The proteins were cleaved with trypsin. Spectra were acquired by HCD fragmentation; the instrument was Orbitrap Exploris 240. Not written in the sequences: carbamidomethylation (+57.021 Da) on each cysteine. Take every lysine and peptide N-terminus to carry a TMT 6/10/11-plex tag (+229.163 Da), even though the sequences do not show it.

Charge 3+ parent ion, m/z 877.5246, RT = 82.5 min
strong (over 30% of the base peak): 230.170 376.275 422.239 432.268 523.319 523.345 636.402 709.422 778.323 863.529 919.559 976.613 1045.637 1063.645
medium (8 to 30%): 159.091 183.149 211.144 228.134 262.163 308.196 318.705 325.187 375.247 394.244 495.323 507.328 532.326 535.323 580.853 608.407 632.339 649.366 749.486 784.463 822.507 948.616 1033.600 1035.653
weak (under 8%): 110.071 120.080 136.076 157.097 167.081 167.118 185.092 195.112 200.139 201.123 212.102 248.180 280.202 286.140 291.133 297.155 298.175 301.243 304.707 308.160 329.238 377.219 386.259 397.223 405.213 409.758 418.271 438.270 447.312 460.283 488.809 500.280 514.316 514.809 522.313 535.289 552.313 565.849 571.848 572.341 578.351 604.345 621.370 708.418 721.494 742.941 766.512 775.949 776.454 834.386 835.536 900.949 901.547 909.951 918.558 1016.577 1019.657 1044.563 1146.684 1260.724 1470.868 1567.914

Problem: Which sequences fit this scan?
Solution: VGHILNLSPPLNLNPLWFK
Chance of being right: 0.99
Lower-ranked matches: -

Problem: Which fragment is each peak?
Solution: 376.28: y1+ +K, 523.35: y2+ +F, 709.42: y3+ +W, 822.51: y4+ +L, 919.56: y5+ +P, 460.28: y5++, 1033.60: y6+ +N, 1146.68: y7+ +L, 1260.72: y8+ +N, 1470.87: y10+ +PL, 1567.91: y11+ +P, 784.46: y11++, 329.24: b1+ +V, 386.26: b2+ +G, 523.32: b3+ +H, 262.16: b3++, 636.40: b4+ +I, 318.71: b4++, 749.49: b5+ +L, 375.25: b5++, 863.53: b6+ +N, 432.27: b6++, 976.61: b7+ +L, 488.81: b7++, 1063.65: b8+ +S, 532.33: b8++, 580.85: b9++ +P, 742.94: b12++ +PLN, 1016.58: y6-NH3+, 775.95: y11-NH3++, 1045.64: b8-H2O+, 571.85: b9-H2O++, 572.34: b9-NH3++, 301.24: a1+, 495.32: a3+, 608.41: a4+, 721.49: a5+, 835.54: a6+, 948.62: a7+, 1035.65: a8+, 157.10: int. SP-CO, 167.08: int. SP-H2O, 167.12: int. PP-CO, 183.15: int. PL-CO, 185.09: int. SP, 195.11: int. PP, 200.14: int. LN-CO, 201.12: int. LS, 211.14: int. PL, 212.10: int. NP, 228.13: int. LN, 298.18: int. LSP, 308.20: int. PPL, 325.19: int. PLN, 397.22: int. PLW, 422.24: int. PPLN, 438.27: int. PLNL, 535.32: int. PPLNL, 552.31: int. PLNLN, 649.37: int. PPLNLN, 110.07: Imm-H, 120.08: Imm-F, 159.09: Imm-W, 230.17: tag ion, 776.45: y11-NH3++ isotope

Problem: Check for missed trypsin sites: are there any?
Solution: Missed sites: 0.

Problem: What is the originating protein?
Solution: Hydroxysteroid dehydrogenase-like protein 2 (Hsdl2, Q2TPA8), residues 145 to 163 (shared; other genes: 1).

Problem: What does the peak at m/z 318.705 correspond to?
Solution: At m/z 318.705 the ion is b4++, which denotes the first 4 residues (VGHI), charge 2+.

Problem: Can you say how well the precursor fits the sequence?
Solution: Calculation gives m/z 877.5244, hence an error of +0.2 ppm.